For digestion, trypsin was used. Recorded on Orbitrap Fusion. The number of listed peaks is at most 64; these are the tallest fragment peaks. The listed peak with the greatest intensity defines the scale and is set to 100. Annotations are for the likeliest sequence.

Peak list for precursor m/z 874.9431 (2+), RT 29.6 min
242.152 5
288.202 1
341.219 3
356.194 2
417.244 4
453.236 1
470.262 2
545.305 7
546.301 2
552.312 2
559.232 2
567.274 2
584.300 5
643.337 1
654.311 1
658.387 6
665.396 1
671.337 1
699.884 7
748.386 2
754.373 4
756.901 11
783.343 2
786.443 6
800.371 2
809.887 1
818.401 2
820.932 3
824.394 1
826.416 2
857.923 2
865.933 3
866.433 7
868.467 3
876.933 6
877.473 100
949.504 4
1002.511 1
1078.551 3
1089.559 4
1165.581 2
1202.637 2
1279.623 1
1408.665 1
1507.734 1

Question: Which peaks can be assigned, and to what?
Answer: y2 (288.202) | y3 (417.244) | y4 (545.305) | y5 (658.387) | y6 (786.443) | y7 (949.504) | y8 (1078.551) | y9 (1165.581) | y10 (1279.623) | y11 (1408.665) | y12 (1507.734) | y12++ (754.373) | y13++ (818.401) | b2 (242.152) | b3 (341.219) | b4 (470.262) | b5 (584.300) | b6 (671.337) | b7 (800.371) | y13-NH3++ (809.887) | b4-NH3 (453.236) | b5-NH3 (567.274) | b6-NH3 (654.311) | b7-NH3 (783.343) | a6 (643.337) | parent-H2O++ (865.933) | parent-NH3++ (866.433)

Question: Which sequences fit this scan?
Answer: LQVENSEYQIQEIR 99%

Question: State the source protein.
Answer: Outer membrane efflux protein (NU08_0838, A0A444W314, Flavobacterium anhuiense), residues 43 to 56 (shared; other genes: 2).

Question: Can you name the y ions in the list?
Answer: y2, y3, y4, y5, y6, y7, y8, y9, y10, y11, y12 and y13.